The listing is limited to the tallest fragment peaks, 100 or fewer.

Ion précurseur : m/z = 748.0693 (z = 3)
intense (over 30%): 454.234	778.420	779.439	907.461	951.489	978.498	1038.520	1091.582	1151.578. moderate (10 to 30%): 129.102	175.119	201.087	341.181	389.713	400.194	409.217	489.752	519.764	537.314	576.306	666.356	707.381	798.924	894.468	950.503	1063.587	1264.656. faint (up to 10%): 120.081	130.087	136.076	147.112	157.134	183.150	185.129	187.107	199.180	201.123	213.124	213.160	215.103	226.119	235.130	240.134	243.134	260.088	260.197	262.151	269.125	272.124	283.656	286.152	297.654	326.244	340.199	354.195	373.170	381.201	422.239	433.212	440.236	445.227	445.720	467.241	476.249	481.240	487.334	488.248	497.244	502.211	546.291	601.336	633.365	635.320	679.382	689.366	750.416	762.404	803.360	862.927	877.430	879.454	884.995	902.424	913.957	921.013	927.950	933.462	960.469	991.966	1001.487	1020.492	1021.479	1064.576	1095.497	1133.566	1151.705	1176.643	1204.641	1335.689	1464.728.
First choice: ERNPPLAEALLSGDLEKFSR
Est. probability: 98%
Molecular formula: C98H160N28O32; Error: +4.8 ppm; Explained intensity: 71%; Source protein: Protein DDI1 homolog 2 (DDI2, Q5TDH0); Species: Homo sapiens; Precursor neutral mass: 2241.186 Da; Residues the ladder does not order: E1-R2
Annotated peaks: 120.081: F immonium; 157.134: internal LA-CO; 175.119: y1; 185.129: internal LA; 201.087: internal AE; 201.123: internal LS; 243.134: internal LE; 260.088: internal SGD; 262.151: y2; 269.125: b2-NH3; 272.124: internal AEA; 286.152: b2; 297.654: b5++; 354.195: b6++; 373.170: internal LSGD; 381.201: b7-NH3++; 389.713: b7++; 400.194: b3; 409.217: y3; 422.239: internal NPPL; 445.227: b8-H2O++; 445.720: b8-NH3++; 454.234: b8++; 467.241: y8-H2O++; 476.249: y8++; 481.240: b9-NH3++; 489.752: b9++; 497.244: b4; 519.764: y9++; 537.314: y4; 546.291: b10++; 576.306: y10++; 666.356: y5; 689.366: b6-H2O; 707.381: b6; 778.420: b7; 779.439: y6; 894.468: y7; 907.461: b8; 950.503: a9; 951.489: y8; 978.498: b9; 1038.520: y9; 1063.587: a10; 1091.582: b10

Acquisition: Sample species: Homo sapiens. Experimental condition: clinical group: histologically normal; time: fetal; material: liver; extract: basic reversed-phase peptide fractionation; method: basic reversed-phase fractionation, LTQ Orbitrap Elite; fraction: 21. The proteins underwent trypsin digestion. Peptide fragmentation: HCD.